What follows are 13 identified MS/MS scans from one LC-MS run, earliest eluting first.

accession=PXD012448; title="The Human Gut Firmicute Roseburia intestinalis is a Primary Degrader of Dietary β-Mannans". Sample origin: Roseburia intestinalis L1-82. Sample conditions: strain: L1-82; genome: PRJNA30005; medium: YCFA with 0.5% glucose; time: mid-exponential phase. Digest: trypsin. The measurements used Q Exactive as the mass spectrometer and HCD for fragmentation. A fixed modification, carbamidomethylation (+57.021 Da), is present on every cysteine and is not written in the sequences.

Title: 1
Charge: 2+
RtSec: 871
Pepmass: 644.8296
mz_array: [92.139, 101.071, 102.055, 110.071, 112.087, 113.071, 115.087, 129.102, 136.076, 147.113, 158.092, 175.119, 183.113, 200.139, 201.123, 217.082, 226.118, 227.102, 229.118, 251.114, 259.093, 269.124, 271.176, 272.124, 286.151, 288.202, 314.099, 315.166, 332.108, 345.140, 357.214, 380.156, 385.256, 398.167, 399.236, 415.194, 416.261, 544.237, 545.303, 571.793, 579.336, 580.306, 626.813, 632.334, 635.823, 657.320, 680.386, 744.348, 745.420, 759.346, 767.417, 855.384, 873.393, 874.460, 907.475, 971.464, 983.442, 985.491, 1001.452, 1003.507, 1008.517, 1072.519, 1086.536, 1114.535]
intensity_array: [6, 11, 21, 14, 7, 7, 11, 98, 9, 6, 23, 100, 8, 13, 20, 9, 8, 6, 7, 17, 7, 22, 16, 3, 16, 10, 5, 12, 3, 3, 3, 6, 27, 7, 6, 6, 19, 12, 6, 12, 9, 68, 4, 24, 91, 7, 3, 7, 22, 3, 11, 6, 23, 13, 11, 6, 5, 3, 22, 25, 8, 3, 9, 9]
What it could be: {"EREELSEQIR": 0.99}
Mass error: +2.1 ppm
Cleavages seen: 9 of 9
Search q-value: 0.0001
Identified fragments: 175.119 is y1 | 288.202 is y2 | 416.261 is y3 | 545.303 is y4 | 632.334 is y5 | 745.420 is y6 | 874.460 is y7 | 1003.507 is y8 | 580.306 is y9^2 | 286.151 is b2 | 415.194 is b3 | 544.237 is b4 | 657.320 is b5 | 744.348 is b6 | 873.393 is b7 | 1001.452 is b8 | 1114.535 is b9 | 158.092 is y1-NH3 | 271.176 is y2-NH3 | 399.236 is y3-NH3 | 985.491 is y8-H2O | 571.793 is y9-NH3^2 | 269.124 is b2-NH3 | 398.167 is b3-NH3 | 855.384 is b7-H2O | 983.442 is b8-H2O | 102.055 is a1 | 1086.536 is a9 | 635.823 is precursor-H2O^2 | 183.113 is int(LS-H2O) | 201.123 is int(LS) | 217.082 is int(SE) | 259.093 is int(EE) | 345.140 is int(SEQ) | 101.071 is imm Q | 112.087 is imm R-NH3

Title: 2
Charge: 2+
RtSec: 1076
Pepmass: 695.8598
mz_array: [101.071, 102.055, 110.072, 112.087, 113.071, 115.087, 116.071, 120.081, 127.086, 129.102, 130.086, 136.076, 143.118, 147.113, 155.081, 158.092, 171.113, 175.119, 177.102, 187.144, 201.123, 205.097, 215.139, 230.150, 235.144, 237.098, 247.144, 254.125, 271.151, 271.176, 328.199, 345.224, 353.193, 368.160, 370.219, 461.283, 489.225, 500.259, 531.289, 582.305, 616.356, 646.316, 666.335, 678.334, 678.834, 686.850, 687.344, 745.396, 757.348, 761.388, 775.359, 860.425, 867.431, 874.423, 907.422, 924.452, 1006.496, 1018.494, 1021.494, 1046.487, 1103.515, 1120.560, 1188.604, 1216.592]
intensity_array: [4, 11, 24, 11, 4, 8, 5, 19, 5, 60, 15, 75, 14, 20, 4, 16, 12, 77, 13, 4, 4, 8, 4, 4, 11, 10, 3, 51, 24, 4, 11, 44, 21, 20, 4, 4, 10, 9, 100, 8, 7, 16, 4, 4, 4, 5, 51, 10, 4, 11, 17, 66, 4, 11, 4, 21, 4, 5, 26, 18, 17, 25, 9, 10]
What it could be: {"NRVFVEDGEGIR": 0.99}
Mass error: +3.6 ppm
Cleavages seen: 9 of 11
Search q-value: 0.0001
Identified fragments: 175.119 is y1 | 345.224 is y3 | 531.289 is y5 | 646.316 is y6 | 775.359 is y7 | 874.423 is y8 | 1021.494 is y9 | 1120.560 is y10 | 271.151 is b2 | 370.219 is b3 | 616.356 is b5 | 745.396 is b6 | 860.425 is b7 | 1046.487 is b9 | 1103.515 is b10 | 1216.592 is b11 | 158.092 is y1-NH3 | 271.176 is y2-NH3 | 328.199 is y3-NH3 | 757.348 is y7-H2O | 254.125 is b2-NH3 | 353.193 is b3-NH3 | 500.259 is b4-NH3 | 1018.494 is a9 | 1188.604 is a11 | 686.850 is precursor-H2O^2 | 687.344 is precursor-NH3^2 | 143.118 is int(GI-CO) | 171.113 is int(GI) | 247.144 is int(VF) | 102.055 is imm E | 112.087 is imm R-NH3 | 120.081 is imm F

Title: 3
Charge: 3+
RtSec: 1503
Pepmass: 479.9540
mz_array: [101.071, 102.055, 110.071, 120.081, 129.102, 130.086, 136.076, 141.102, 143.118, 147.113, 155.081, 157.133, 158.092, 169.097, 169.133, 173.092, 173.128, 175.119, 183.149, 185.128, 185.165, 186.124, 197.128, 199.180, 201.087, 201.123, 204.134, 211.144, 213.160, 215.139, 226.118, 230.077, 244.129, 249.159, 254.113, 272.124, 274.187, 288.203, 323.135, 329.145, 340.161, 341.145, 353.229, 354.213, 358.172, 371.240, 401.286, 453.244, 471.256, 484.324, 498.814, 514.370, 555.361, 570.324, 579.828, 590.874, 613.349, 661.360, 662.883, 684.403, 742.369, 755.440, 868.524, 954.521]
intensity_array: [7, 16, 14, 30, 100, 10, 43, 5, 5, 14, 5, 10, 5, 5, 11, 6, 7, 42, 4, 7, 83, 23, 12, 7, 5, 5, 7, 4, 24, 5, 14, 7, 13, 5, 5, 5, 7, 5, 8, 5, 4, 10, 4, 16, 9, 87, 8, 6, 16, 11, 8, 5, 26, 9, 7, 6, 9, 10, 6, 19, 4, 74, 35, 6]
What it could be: {"IVNDKIAEAIPVR": 0.99}
Mass error: +3.5 ppm
Cleavages seen: 11 of 12
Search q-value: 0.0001
Identified fragments: 175.119 is y1 | 274.187 is y2 | 371.240 is y3 | 186.124 is y3^2 | 484.324 is y4 | 555.361 is y5 | 684.403 is y6 | 755.440 is y7 | 868.524 is y8 | 498.814 is y9^2 | 613.349 is y11^2 | 662.883 is y12^2 | 213.160 is b2 | 570.324 is b5 | 954.521 is b9 | 158.092 is y1-NH3 | 353.229 is y3-H2O | 354.213 is y3-NH3 | 185.165 is a2 | 157.133 is int(IA-CO) | 169.133 is int(PV-CO) | 173.092 is int(AE-CO) | 183.149 is int(IP-CO) | 185.128 is int(IA) | 197.128 is int(PV) | 201.087 is int(AE) | 211.144 is int(IP) | 230.077 is int(ND) | 244.129 is int(DK) | 254.113 is int(AEA-H2O) | 272.124 is int(AEA) | 329.145 is int(VND) | 358.172 is int(NDK) | 471.256 is int(NDKI) | 102.055 is imm E

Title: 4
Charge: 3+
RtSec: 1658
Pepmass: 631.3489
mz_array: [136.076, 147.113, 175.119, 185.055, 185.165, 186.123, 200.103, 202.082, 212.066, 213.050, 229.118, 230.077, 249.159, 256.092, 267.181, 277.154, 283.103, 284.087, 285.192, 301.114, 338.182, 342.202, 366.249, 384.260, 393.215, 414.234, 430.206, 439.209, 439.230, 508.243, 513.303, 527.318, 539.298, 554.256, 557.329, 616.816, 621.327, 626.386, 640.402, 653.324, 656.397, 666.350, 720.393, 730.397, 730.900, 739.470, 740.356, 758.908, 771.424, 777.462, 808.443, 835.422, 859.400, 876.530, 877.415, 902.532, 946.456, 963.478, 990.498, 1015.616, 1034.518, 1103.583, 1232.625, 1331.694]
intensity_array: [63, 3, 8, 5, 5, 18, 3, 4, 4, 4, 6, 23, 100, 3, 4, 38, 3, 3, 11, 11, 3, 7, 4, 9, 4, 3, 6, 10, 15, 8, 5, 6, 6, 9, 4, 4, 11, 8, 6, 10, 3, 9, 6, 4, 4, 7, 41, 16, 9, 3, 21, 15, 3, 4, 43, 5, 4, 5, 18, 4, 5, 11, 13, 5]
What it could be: {"YIVGKVELIHSVDTYR": 0.99}
Mass error: +2.4 ppm
Cleavages seen: 14 of 15
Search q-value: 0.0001
Identified fragments: 175.119 is y1 | 338.182 is y2 | 439.230 is y3 | 554.256 is y4 | 653.324 is y5 | 740.356 is y6 | 877.415 is y7 | 439.209 is y7^2 | 990.498 is y8 | 1103.583 is y9 | 1232.625 is y10 | 616.816 is y10^2 | 1331.694 is y11 | 666.350 is y11^2 | 730.397 is y12^2 | 758.908 is y13^2 | 808.443 is y14^2 | 539.298 is y14^3 | 277.154 is b2 | 902.532 is b8 | 1015.616 is b9 | 859.400 is y7-H2O | 430.206 is y7-H2O^2 | 249.159 is a2 | 186.123 is int(GK) | 229.118 is int(VE) | 285.192 is int(VGK) | 342.202 is int(VEL) | 384.260 is int(VGKV) | 414.234 is int(GKVE) | 136.076 is imm Y | 730.900 is y12^2+i
Probable co-eluting peptide: DNAQDVLDM(+15.99)VK (2+), giving 147.113 is y1 | 230.077 is b2 | 301.114 is b3 | 393.215 is y3 | 508.243 is y4 | 621.327 is y5 | 720.393 is y6 | 835.422 is y7 | 963.478 is y8 | 1034.518 is y9

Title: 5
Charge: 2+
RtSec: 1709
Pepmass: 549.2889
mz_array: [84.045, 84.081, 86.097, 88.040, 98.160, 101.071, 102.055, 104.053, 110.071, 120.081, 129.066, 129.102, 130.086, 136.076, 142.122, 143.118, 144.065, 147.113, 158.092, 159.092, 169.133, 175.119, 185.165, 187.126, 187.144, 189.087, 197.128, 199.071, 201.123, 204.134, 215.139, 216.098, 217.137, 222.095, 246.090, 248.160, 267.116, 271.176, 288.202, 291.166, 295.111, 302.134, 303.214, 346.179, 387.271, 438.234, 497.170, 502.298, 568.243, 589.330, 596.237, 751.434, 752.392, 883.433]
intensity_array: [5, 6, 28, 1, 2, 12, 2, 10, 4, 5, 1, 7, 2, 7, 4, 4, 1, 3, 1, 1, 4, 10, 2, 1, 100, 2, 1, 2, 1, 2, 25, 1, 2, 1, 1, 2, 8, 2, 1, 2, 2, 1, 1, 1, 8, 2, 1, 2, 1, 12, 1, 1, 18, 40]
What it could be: {"TIMYSDVIR": 0.99}
Mass error: +4.2 ppm
Cleavages seen: 7 of 8
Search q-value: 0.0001
Identified fragments: 175.119 is y1 | 288.202 is y2 | 387.271 is y3 | 502.298 is y4 | 589.330 is y5 | 752.392 is y6 | 883.433 is y7 | 215.139 is b2 | 346.179 is b3 | 158.092 is y1-NH3 | 271.176 is y2-NH3 | 197.128 is b2-H2O | 187.144 is a2 | 267.116 is int(MY-CO) | 295.111 is int(MY) | 302.134 is int(SDV) | 497.170 is int(MYSD) | 86.097 is imm L/I | 88.040 is imm D | 104.053 is imm M | 136.076 is imm Y

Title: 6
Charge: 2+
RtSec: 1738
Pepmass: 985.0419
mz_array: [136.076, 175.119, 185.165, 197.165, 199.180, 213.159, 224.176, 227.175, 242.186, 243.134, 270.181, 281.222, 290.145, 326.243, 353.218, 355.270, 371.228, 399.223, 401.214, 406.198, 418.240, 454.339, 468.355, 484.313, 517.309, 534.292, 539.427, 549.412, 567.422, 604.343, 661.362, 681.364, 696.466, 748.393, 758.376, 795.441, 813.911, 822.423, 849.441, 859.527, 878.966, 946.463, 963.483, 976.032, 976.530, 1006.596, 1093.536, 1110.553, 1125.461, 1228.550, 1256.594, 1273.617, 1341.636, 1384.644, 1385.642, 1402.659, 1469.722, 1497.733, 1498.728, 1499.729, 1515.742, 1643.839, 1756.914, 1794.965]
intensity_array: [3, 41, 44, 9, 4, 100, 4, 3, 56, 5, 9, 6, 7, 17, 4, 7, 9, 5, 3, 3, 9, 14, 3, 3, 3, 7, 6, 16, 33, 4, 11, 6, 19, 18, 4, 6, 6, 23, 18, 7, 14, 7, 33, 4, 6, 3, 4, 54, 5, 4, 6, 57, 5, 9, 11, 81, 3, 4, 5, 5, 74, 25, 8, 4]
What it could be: {"VLIKLEYFNTSGSVKDR": 0.99}
Mass error: +0.6 ppm
Cleavages seen: 15 of 16
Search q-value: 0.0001
Identified fragments: 175.119 is y1 | 290.145 is y2 | 418.240 is y3 | 517.309 is y4 | 604.343 is y5 | 661.362 is y6 | 748.393 is y7 | 849.441 is y8 | 963.483 is y9 | 1110.553 is y10 | 1273.617 is y11 | 1402.659 is y12 | 1515.742 is y13 | 758.376 is y13^2 | 1643.839 is y14 | 822.423 is y14^2 | 1756.914 is y15 | 878.966 is y15^2 | 213.159 is b2 | 326.243 is b3 | 454.339 is b4 | 567.422 is b5 | 696.466 is b6 | 859.527 is b7 | 1006.596 is b8 | 1794.965 is b16 | 401.214 is y3-NH3 | 946.463 is y9-NH3 | 1256.594 is y11-NH3 | 1384.644 is y12-H2O | 1385.642 is y12-NH3 | 1497.733 is y13-H2O | 1498.728 is y13-NH3 | 813.911 is y14-NH3^2 | 549.412 is b5-H2O | 185.165 is a2 | 539.427 is a5 | 976.032 is precursor-H2O^2 | 976.530 is precursor-NH3^2 | 199.180 is int(LI-CO) | 227.175 is int(LI) | 242.186 is int(IK) | 243.134 is int(LE) | 353.218 is int(KLE-H2O) | 355.270 is int(LIK) | 371.228 is int(KLE) | 406.198 is int(LEY) | 468.355 is int(LIKL) | 484.313 is int(IKLE) | 534.292 is int(KLEY) | 136.076 is imm Y | 1499.729 is y13-NH3+i

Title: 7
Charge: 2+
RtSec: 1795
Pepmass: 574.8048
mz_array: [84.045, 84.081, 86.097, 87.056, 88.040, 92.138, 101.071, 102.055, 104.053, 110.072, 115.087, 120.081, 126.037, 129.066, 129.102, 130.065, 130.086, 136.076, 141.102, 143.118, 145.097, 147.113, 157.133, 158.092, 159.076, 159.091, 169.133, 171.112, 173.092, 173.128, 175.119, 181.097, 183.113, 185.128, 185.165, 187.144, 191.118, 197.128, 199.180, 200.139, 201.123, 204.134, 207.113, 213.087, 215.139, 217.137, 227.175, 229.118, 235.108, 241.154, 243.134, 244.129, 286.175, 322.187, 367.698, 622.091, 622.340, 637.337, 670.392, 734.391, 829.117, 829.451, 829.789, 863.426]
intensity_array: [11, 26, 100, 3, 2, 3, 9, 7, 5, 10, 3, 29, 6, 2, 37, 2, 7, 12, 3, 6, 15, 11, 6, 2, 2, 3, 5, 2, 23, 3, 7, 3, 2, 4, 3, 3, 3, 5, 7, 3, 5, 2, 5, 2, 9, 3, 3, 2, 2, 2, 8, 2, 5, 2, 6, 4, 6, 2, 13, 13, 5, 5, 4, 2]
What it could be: {"TALEPPM(+15.99)FVK": 0.99}
Mass error: +0.3 ppm
Cleavages seen: 5 of 9
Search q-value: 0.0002
Identified fragments: 147.113 is y1 | 637.337 is y5 | 734.391 is y6 | 367.698 is y6^2 | 863.426 is y7 | 173.092 is b2 | 286.175 is b3 | 129.102 is y1-H2O | 130.086 is y1-NH3 | 670.392 is y6-CH4SO | 145.097 is a2 | 157.133 is int(AL-CO) | 185.128 is int(AL) | 215.139 is int(LE-CO) | 243.134 is int(LE) | 84.045 is imm E-H2O | 84.081 is imm K-NH3 | 86.097 is imm L/I | 102.055 is imm E | 104.053 is imm M | 120.081 is imm F

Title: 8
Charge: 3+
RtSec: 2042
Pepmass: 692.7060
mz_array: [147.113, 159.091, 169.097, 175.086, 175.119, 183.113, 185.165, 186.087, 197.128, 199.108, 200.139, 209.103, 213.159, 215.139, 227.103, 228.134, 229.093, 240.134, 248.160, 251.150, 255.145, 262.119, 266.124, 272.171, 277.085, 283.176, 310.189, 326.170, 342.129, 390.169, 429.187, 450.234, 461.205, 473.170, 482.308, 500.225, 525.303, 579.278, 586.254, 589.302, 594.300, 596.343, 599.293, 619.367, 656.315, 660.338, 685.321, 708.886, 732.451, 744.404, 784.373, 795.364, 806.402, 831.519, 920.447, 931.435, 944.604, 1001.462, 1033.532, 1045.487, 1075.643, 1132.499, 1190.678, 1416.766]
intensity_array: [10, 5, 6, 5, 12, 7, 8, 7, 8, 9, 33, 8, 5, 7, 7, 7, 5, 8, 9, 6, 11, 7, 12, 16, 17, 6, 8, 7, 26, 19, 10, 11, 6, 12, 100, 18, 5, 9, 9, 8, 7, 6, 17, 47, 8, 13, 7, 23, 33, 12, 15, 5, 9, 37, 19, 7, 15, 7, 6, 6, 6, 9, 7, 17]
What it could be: {"AKM(+15.99)ELAPEDMIVLHPLPR": 0.99}
Mass error: +2.6 ppm
Cleavages seen: 12 of 17
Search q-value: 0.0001
Identified fragments: 175.119 is y1 | 272.171 is y2 | 482.308 is y4 | 619.367 is y5 | 310.189 is y5^2 | 732.451 is y6 | 831.519 is y7 | 944.604 is y8 | 1075.643 is y9 | 1190.678 is y10 | 1416.766 is y12 | 708.886 is y12^2 | 744.404 is y13^2 | 200.139 is b2 | 589.302 is b5 | 660.338 is b6 | 1001.462 is b9 | 1132.499 is b10 | 255.145 is y2-NH3 | 183.113 is b2-NH3 | 283.176 is b3-CH4SO | 525.303 is b5-CH4SO | 596.343 is b6-CH4SO | 169.097 is int(AP) | 185.165 is int(IV-CO) | 199.108 is int(PE-CO) | 213.159 is int(IV) | 227.103 is int(PE) | 251.150 is int(LH) | 277.085 is int(M(+15.99)E) | 342.129 is int(PED) | 390.169 is int(M(+15.99)EL) | 461.205 is int(M(+15.99)ELA) | 473.170 is int(PEDM) | 586.254 is int(PEDMI) | 685.321 is int(PEDMIV)

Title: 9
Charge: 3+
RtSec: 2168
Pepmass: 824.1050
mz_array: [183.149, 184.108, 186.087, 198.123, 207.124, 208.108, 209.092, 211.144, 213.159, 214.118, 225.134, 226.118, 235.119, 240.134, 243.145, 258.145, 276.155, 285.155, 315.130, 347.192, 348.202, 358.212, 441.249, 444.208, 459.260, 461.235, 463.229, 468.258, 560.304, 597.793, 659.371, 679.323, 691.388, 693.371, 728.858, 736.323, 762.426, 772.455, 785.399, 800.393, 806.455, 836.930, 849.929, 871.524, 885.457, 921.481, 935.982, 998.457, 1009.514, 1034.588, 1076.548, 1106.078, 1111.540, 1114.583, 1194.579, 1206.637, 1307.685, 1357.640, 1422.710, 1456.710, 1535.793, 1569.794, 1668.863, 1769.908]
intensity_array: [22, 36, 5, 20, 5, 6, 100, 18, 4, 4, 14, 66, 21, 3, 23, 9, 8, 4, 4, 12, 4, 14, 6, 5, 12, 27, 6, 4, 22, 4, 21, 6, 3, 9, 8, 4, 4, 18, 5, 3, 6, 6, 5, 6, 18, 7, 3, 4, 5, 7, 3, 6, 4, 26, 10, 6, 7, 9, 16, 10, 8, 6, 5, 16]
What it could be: {"NKPIFTPHIDTGDYVIVVNAEK": 0.99}
Mass error: +1.1 ppm
Cleavages seen: 17 of 21
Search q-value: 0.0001
Identified fragments: 276.155 is y2 | 347.192 is y3 | 461.235 is y4 | 560.304 is y5 | 659.371 is y6 | 772.455 is y7 | 871.524 is y8 | 1034.588 is y9 | 1206.637 is y11 | 1307.685 is y12 | 1422.710 is y13 | 1535.793 is y14 | 836.930 is y15^2 | 1769.908 is y16 | 885.457 is y16^2 | 935.982 is y17^2 | 1009.514 is y18^2 | 1114.583 is y20^2 | 243.145 is b2 | 468.258 is b8^2 | 800.393 is b14^2 | 849.929 is b15^2 | 258.145 is y2-H2O | 444.208 is y4-NH3 | 1106.078 is y20-NH3^2 | 225.134 is b2-H2O | 226.118 is b2-NH3 | 183.149 is int(PI-CO) | 186.087 is int(NA) | 207.124 is int(PH-CO) | 211.144 is int(PI) | 213.159 is int(VI) | 214.118 is int(VN) | 235.119 is int(PH) | 285.155 is int(VNA) | 315.130 is int(NAE) | 348.202 is int(PHI) | 358.212 is int(PIF) | 459.260 is int(PIFT) | 463.229 is int(PHID) | 693.371 is int(PIFTPH)

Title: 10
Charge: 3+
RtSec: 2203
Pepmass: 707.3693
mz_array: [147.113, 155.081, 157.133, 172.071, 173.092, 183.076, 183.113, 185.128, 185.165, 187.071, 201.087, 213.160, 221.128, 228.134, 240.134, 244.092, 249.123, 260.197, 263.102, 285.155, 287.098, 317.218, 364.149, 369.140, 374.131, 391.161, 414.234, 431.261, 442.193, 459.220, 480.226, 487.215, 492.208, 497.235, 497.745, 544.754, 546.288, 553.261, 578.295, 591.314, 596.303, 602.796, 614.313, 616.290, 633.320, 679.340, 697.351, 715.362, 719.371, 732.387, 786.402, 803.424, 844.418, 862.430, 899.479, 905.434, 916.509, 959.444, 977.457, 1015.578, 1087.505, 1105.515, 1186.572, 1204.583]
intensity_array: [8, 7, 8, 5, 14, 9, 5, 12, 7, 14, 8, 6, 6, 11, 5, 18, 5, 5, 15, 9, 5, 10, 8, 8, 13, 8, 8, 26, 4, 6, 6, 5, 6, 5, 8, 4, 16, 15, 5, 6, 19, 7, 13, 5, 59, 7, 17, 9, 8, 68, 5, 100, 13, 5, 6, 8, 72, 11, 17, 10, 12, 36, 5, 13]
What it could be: {"EAGEKVTFDQVLAVSDNGIK": 0.99}
Mass error: +3.0 ppm
Cleavages seen: 15 of 19
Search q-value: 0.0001
Identified fragments: 147.113 is y1 | 260.197 is y2 | 317.218 is y3 | 431.261 is y4 | 546.288 is y5 | 633.320 is y6 | 732.387 is y7 | 803.424 is y8 | 916.509 is y9 | 1015.578 is y10 | 201.087 is b2 | 614.313 is b6 | 715.362 is b7 | 862.430 is b8 | 977.457 is b9 | 1105.515 is b10 | 553.261 is b10^2 | 1204.583 is b11 | 602.796 is b11^2 | 414.234 is y4-NH3 | 616.290 is y6-NH3 | 786.402 is y8-NH3 | 899.479 is y9-NH3 | 183.076 is b2-H2O | 369.140 is b4-H2O | 497.235 is b5-H2O | 249.123 is b5-H2O^2 | 596.303 is b6-H2O | 697.351 is b7-H2O | 844.418 is b8-H2O | 959.444 is b9-H2O | 480.226 is b9-H2O^2 | 1087.505 is b10-H2O | 1186.572 is b11-H2O | 173.092 is a2 | 157.133 is int(LA-CO) | 172.071 is int(NG) | 185.128 is int(LA) | 185.165 is int(VL-CO) | 187.071 is int(GE) | 213.160 is int(VL) | 228.134 is int(QV) | 244.092 is int(DQ) | 263.102 is int(FD) | 285.155 is int(NGI) | 287.098 is int(DNG) | 364.149 is int(TFD) | 374.131 is int(SDNG) | 391.161 is int(FDQ) | 492.208 is int(TFDQ)

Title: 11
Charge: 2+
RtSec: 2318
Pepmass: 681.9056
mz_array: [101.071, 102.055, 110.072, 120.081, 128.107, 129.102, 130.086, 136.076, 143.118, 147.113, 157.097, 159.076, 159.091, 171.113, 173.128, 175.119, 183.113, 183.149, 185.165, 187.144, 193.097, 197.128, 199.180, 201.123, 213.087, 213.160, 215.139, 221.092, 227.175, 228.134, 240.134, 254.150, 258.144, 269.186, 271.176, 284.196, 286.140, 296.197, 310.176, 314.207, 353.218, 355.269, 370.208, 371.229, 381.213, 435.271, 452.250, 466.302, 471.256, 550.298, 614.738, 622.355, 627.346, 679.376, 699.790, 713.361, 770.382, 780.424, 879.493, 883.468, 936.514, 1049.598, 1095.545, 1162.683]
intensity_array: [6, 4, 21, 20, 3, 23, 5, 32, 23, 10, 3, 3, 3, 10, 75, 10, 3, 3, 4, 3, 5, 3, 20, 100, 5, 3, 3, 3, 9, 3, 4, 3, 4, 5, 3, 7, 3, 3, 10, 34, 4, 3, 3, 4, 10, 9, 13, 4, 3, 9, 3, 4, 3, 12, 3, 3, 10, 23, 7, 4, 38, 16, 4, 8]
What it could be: {"TVLLGVTGGIAAYK": 0.99}
Mass error: +3.5 ppm
Cleavages seen: 11 of 13
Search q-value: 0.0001
Identified fragments: 147.113 is y1 | 310.176 is y2 | 381.213 is y3 | 452.250 is y4 | 622.355 is y6 | 679.376 is y7 | 780.424 is y8 | 879.493 is y9 | 936.514 is y10 | 1049.598 is y11 | 1162.683 is y12 | 201.123 is b2 | 314.207 is b3 | 129.102 is y1-H2O | 130.086 is y1-NH3 | 183.113 is b2-H2O | 296.197 is b3-H2O | 466.302 is b5-H2O | 173.128 is a2 | 143.118 is int(LG-CO) | 157.097 is int(GV) | 159.076 is int(TG) | 171.113 is int(LG) | 185.165 is int(VL-CO) | 199.180 is int(LL-CO) | 213.160 is int(VL) | 227.175 is int(LL) | 228.134 is int(GGI) | 240.134 is int(GVT-H2O) | 258.144 is int(GVT) | 284.196 is int(LLG) | 371.229 is int(LGVT) | 136.076 is imm Y

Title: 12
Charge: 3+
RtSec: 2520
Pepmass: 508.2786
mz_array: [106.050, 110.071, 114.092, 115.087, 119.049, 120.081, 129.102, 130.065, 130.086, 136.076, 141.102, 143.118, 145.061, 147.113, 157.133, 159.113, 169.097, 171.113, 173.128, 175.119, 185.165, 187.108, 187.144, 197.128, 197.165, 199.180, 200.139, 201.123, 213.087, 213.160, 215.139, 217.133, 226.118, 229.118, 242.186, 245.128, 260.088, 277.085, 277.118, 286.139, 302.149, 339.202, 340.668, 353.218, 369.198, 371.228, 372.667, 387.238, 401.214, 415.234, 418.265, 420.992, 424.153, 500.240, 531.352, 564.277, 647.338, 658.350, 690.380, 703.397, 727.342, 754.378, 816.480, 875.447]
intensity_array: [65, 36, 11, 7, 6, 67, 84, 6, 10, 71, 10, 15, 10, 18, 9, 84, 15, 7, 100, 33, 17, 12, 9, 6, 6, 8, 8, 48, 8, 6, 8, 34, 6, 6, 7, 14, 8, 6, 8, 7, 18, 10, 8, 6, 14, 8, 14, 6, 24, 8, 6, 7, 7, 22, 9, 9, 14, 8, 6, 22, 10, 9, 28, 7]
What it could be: {"KLEFEIDKPFGLS": 0.90}
Mass error: +4.0 ppm
Cleavages seen: 5 of 12
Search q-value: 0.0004
Identified fragments: 106.050 is y1 | 242.186 is b2 | 371.228 is b3 | 647.338 is b5 | 875.447 is b7 | 201.123 is y2-H2O | 353.218 is b3-H2O | 120.081 is imm F

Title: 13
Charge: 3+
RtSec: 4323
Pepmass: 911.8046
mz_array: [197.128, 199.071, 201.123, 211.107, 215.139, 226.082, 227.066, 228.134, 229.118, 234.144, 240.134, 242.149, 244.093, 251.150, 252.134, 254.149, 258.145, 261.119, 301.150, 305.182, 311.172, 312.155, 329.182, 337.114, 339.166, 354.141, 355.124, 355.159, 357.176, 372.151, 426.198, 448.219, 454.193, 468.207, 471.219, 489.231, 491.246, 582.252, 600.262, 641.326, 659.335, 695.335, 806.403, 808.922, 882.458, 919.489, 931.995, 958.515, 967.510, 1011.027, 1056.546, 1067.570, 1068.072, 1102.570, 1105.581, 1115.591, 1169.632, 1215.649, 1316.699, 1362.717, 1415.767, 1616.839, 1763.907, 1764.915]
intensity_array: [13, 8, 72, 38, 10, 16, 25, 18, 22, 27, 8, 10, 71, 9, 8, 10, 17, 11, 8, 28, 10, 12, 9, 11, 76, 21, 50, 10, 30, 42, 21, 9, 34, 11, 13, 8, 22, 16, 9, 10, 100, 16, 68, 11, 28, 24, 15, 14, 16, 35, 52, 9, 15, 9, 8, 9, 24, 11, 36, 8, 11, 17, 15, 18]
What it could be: {"EVQDQLSAVFSNVFLHIFPAGEASK": 0.99}
Mass error: +4.0 ppm
Cleavages seen: 18 of 24
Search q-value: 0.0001
Identified fragments: 234.144 is y2 | 305.182 is y3 | 491.246 is y5 | 659.335 is y7 | 806.403 is y8 | 919.489 is y9 | 1056.546 is y10 | 1169.632 is y11 | 1316.699 is y12 | 1415.767 is y13 | 1616.839 is y15 | 808.922 is y15^2 | 1763.907 is y16 | 882.458 is y16^2 | 931.995 is y17^2 | 967.510 is y18^2 | 1011.027 is y19^2 | 1067.570 is y20^2 | 229.118 is b2 | 357.176 is b3 | 600.262 is b5 | 641.326 is y7-H2O | 211.107 is b2-H2O | 339.166 is b3-H2O | 454.193 is b4-H2O | 582.252 is b5-H2O | 695.335 is b6-H2O | 201.123 is a2 | 329.182 is a3 | 228.134 is int(VQ) | 240.134 is int(SAV-H2O) | 242.149 is int(QL) | 244.093 is int(QD) | 251.150 is int(LH) | 258.145 is int(SAV) | 301.150 is int(SNV) | 355.159 is int(PAGE) | 372.151 is int(QDQ) | 426.198 is int(PAGEA) | 448.219 is int(VFSN) | 471.219 is int(VQDQ) | 1068.072 is y20^2+i | 1764.915 is y16+i